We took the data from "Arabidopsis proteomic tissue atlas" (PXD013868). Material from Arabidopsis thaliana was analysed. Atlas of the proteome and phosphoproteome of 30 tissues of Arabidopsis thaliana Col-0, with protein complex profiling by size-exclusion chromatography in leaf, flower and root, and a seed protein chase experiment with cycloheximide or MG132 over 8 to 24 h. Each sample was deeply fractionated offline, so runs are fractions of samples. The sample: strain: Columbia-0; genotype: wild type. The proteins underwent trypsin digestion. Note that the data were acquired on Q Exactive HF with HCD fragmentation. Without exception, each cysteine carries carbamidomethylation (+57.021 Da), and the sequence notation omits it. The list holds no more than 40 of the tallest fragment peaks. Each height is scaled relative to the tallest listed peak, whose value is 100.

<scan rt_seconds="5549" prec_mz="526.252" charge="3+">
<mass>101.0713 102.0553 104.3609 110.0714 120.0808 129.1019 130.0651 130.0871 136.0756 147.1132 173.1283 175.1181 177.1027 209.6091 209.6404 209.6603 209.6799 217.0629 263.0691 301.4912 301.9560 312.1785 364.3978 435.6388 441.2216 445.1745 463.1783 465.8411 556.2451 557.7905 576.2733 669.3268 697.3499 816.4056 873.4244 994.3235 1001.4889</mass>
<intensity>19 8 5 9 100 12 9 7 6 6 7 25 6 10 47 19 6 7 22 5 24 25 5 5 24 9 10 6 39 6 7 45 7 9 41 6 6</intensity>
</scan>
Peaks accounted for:
175.12  y1 +R
312.18  y2 +H
441.22  y3 +E
556.25  y4 +D
669.33  y5 +L
816.41  y6 +F
873.42  y7 +G
1001.49  y8 +Q
557.79  y9++ +L
263.07  b2 +M[Oxidation]D
463.18  b4 +SL
576.27  b5 +L
445.17  b4-H2O
697.35  b7-CH4SO
101.07  imm(Q)
102.06  imm(E)
110.07  imm(H)
120.08  imm(F)
First choice: M[Oxidation]DSLLQGFLDEHR - secure
PTMs: oxidation on M1
Chemical formula: C67H105N19O23S
Share of listed intensity explained: 67%
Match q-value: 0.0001
Measured neutral mass: 1575.734 Da